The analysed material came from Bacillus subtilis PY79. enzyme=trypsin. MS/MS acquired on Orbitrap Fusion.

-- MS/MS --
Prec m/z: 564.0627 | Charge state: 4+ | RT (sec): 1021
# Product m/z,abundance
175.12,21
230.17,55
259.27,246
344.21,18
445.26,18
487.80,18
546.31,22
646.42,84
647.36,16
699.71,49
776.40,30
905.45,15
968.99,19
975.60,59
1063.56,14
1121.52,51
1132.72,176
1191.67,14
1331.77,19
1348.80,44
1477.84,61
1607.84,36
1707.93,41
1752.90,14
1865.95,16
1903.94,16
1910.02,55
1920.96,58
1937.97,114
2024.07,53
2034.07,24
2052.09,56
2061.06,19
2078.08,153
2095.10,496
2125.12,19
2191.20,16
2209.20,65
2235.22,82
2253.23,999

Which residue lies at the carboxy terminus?
Arginine, R.

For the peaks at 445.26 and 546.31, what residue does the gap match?
Taking the difference yields 101.05, in agreement with threonine (T), residue mass 101.05.

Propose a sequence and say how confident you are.
[TMT6plex]-NTTTEETDK[TMT6plex]EGGK[TMT6plex]R 99%

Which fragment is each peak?
2253.23 is p | 1132.72 is y6 | 646.42 is y4 | 1477.84 is y9 | 1910.02 is y13 | 230.17 is whole tag | 1121.52 is b8 | 1348.80 is y8 | 1707.93 is y11 | 776.40 is b5 | 546.31 is b3 | 175.12 is y1 | 1331.77 is y8-NH3 | 445.26 is b2 | 344.21 is b1 | 647.36 is b4 | 905.45 is b6

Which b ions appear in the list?
b1, b2, b3, b4, b5, b6 and b8.

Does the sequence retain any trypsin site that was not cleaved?
2 (after K9 and K13).

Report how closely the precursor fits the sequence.
The calculated m/z is 564.0627, so the error is 0.0 ppm.

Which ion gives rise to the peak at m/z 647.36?
The annotation at m/z 647.36 is b4, which stands for the first 4 residues (NTTT), charge 1+.